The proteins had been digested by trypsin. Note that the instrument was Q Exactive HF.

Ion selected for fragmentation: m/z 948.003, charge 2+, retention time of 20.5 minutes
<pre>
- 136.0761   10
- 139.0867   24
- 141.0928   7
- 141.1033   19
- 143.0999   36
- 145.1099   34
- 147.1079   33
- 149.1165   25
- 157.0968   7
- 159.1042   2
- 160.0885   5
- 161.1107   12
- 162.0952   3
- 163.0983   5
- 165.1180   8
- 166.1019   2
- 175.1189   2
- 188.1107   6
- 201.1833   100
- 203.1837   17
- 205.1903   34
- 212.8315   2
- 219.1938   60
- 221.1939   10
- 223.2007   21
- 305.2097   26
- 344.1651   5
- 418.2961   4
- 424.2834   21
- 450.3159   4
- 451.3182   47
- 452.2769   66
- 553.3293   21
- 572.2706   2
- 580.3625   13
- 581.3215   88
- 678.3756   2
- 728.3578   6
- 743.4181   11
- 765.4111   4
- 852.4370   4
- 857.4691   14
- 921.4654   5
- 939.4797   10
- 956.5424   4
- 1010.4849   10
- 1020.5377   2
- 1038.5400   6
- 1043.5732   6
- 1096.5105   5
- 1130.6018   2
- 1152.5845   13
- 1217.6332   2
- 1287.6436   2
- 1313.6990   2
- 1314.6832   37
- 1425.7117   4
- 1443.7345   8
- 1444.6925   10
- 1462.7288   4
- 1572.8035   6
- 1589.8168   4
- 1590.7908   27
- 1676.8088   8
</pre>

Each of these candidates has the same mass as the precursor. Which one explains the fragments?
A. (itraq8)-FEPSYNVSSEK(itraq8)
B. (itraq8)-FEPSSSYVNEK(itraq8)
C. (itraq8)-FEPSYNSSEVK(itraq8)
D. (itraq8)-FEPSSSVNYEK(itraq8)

D

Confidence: confident
Labelled peaks:
immonium Y: 136.0761
a1: 424.2834
y1: 451.3182
b1: 452.2769
a2: 553.3293
int PSSSVN: 572.2706
y2: 580.3625
b2: 581.3215
b3: 678.3756
y3: 743.4181
b4: 765.4111
b5: 852.4370
y4: 857.4691
b6-H2O: 921.4654
b6: 939.4797
y5: 956.5424
b7-H2O: 1020.5377
b7: 1038.5400
y6: 1043.5732
y7: 1130.6018
b8: 1152.5845
y8: 1217.6332
y9: 1314.6832
y10-H2O: 1425.7117
y10: 1443.7345
b10: 1444.6925